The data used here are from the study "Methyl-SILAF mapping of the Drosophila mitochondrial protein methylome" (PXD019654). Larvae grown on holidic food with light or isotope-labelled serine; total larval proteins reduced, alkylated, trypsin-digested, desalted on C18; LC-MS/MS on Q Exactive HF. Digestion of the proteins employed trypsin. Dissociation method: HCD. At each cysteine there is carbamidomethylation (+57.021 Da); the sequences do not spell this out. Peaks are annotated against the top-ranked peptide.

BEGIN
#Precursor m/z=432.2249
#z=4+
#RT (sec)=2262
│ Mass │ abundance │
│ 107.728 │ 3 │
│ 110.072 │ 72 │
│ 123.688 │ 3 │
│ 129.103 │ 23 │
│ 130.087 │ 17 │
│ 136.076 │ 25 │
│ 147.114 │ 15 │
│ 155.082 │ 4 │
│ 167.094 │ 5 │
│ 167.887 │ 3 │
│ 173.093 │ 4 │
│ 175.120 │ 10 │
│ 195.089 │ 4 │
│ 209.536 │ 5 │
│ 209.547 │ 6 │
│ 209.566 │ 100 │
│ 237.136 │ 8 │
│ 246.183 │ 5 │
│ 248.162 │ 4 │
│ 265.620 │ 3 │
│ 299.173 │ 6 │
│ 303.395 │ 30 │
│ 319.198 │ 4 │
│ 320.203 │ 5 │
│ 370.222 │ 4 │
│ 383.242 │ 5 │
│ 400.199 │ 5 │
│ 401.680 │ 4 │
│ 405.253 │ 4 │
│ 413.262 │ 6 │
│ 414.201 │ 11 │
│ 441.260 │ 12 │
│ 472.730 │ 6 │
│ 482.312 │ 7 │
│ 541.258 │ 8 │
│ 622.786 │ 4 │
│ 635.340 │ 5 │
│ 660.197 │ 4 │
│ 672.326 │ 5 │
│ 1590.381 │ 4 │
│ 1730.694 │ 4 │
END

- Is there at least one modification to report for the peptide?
  No modifications to list.

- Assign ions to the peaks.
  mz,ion
147.114,y(1)
246.183,y(2)
383.242,y(3)
482.312,y(4)
370.222,b(3)
441.260,b(4)
635.340,b(6)
472.730,b(9) 2+
541.258,b(10) 2+
622.786,b(11) 2+
672.326,b(12) 2+
129.103,y(1)-H2O
130.087,y(1)-NH3
413.262,a(4)
167.094,internal-HG-CO
195.089,internal-HG
237.136,internal-VH
400.199,internal-HYV
110.072,imm. H
136.076,imm. Y

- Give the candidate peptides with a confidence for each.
  RVNAHGHGDHYVHVK
Match confidence: confident
Also possible: nothing close

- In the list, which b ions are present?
  b3, b4, b6, b9, b10, b11 and b12.

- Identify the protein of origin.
  DnaJ homolog l(2)tid, mitochondrial (l(2)tid, Q27237), residues 386 to 400 (not unique: other genes encoding it, 3).

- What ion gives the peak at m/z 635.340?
  The ion b(6) gives the peak at m/z 635.340; it corresponds to the first 6 residues (RVNAHG), charge 1+.

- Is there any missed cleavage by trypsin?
  Yes, 1; the enzyme did not cut after R1.